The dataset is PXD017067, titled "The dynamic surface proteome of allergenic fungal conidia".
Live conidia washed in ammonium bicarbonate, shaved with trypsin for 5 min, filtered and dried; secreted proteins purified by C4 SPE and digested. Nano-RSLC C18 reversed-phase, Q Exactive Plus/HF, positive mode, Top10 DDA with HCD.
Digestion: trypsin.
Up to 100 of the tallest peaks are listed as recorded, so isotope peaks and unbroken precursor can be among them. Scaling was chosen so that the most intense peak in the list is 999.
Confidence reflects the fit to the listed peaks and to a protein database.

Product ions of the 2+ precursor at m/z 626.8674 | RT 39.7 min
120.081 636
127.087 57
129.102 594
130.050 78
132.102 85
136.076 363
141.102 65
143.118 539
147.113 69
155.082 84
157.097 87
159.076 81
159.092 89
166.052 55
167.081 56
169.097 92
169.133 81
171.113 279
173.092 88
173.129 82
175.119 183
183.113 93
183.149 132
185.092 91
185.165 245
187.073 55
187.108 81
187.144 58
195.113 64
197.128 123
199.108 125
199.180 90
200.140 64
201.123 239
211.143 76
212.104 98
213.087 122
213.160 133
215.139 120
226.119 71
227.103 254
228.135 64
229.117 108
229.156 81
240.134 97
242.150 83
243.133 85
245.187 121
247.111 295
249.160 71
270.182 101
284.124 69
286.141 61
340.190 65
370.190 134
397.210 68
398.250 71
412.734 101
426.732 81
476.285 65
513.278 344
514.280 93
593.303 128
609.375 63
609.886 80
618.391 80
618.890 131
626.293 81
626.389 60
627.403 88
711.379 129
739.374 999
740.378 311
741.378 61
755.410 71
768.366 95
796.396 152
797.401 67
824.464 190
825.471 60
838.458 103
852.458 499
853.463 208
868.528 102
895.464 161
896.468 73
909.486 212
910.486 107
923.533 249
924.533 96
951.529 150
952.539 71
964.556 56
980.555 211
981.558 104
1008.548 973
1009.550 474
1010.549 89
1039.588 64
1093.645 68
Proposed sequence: IQRDPEIVGIL (prob. 99%)
Modifications: none; Molecular formula: C56H97N15O17; Calculated monoisotopic mass: 1251.7187 Da; Error: +1.2 ppm; Specificity: one end was not made by the enzyme; Residues the ladder does not order: I1-Q2, P5-E6
Fragment assignments: y1 132.102, b2 242.150, y2 245.187, int(IVG) 270.182, int(PEI) 340.190, b6(2+) 370.190, b3 398.250, b7(2+) 426.732, b4 513.278, b4 13C 514.280, b5-NH3 593.303, a6 711.379, b6 739.374, b6 13C 740.378, b6 13C2 741.378, a7 824.464, a7 13C 825.471, b7 852.458, b7 13C 853.463, a8 923.533, a8 13C 924.533, b8 951.529, b8 13C 952.539, a9 980.555, a9 13C 981.558, b9 1008.548, b9 13C 1009.550, b9 13C2 1010.549